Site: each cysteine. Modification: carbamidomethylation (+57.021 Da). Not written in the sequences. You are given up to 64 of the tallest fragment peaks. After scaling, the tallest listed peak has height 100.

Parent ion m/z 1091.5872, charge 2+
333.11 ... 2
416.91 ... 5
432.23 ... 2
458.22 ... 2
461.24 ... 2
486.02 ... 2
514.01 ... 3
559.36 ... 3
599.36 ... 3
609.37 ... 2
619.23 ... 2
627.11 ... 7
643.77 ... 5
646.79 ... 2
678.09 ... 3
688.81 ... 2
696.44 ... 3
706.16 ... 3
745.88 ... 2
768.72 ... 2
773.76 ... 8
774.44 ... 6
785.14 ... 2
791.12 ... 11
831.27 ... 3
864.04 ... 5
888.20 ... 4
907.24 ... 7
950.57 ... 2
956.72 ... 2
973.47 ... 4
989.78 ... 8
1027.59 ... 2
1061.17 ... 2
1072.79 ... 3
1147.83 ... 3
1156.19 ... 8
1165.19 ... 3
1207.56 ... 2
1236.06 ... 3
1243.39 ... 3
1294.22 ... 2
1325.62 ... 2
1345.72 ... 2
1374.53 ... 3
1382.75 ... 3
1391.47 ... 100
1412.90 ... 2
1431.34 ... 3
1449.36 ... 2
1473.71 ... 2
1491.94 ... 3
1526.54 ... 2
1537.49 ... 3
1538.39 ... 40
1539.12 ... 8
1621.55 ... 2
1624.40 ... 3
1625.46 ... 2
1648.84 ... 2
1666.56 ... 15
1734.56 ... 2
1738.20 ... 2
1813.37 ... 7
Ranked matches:
1. VGIVFQFPESQLFEETIAK | 99%
Modified residues: none | Formula: C103H156N22O30 | Calculated monoisotopic mass: 2181.1358 Da | Precursor mass error: +11.0 ppm | Explained intensity: 55% | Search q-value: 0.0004 | Protein match: Energy-coupling factor transporter ATP-binding protein EcfA2 (C8U37_1142, A0A2T5IHF2) | Protein positions: 87-105 | Measured neutral mass: 2181.160 Da | Order not shown by the fragments: V1-I3, S10-E14, E15-K19
Ions assigned:
- 1165.19: y(10)
- 1294.22: y(11)
- 1391.47: y(12)
- 1538.39: y(13)
- 1666.56: y(14)
- 907.24: y(15)++
- 956.72: y(16)++
- 791.12: b(7)
- 888.20: b(8)
- 1621.55: b(14)
- 1061.17: y(9)-NH3
- 1374.53: y(12)-NH3
- 627.11: b(6)-NH3

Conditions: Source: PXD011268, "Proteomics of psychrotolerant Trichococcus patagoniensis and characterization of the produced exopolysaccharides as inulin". Source organism: Trichococcus patagoniensis. The sample: strain: DSM 18806T; material: cells; treatment: growth at 0 °C; extract: French press lysate, in-gel tryptic digest; fraction: gel slice c. Peptides were generated by digestion with trypsin. Fragmentation was carried out by CID, with LTQ Orbitrap as the instrument. Fragments were measured at unit resolution, so match them within 0.5 m/z.